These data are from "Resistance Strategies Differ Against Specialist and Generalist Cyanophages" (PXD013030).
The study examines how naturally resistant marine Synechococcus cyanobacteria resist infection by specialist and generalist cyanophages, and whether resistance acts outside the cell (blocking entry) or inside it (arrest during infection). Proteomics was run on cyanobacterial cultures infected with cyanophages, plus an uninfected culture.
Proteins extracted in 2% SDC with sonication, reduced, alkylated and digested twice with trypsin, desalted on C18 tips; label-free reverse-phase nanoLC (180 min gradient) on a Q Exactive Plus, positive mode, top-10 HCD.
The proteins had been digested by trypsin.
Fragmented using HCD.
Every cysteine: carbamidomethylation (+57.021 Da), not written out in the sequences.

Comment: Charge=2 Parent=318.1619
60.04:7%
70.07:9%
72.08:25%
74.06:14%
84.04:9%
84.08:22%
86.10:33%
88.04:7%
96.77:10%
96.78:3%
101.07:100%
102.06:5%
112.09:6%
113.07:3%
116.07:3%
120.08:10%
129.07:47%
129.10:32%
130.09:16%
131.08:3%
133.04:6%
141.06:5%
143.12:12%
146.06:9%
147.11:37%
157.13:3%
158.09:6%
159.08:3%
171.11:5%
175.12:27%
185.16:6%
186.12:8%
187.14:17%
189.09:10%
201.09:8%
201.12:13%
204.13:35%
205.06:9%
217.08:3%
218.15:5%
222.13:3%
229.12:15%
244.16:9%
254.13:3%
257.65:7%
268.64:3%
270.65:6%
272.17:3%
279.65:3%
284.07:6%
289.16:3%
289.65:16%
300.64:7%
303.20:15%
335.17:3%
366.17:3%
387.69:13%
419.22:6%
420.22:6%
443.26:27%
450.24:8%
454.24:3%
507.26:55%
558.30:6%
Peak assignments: [(147.11, "y1"), (204.13, "y2"), (303.20, "y3"), (450.24, "y4"), (507.26, "y5"), (254.13, "y5++"), (289.65, "y6++"), (129.07, "b2"), (129.10, "y1-H2O"), (130.09, "y1-NH3"), (186.12, "y2-H2O"), (443.26, "y5-CH4SO"), (222.13, "y5-CH4SO++"), (257.65, "y6-CH4SO++"), (101.07, "a2"), (158.09, "a3"), (205.06, "int GM(+15.99)"), (72.08, "Imm-V"), (84.08, "Imm-K-NH3")]
Interpretation: GAGM(+15.99)VGK
Conf.: 99%
Formula: C25H46N8O9S; Theoretical neutral mass: 634.3108 Da; Precursor error: -2.5 ppm; Share of listed intensity explained: 57%; Backbone bonds with an ion: 6 of 6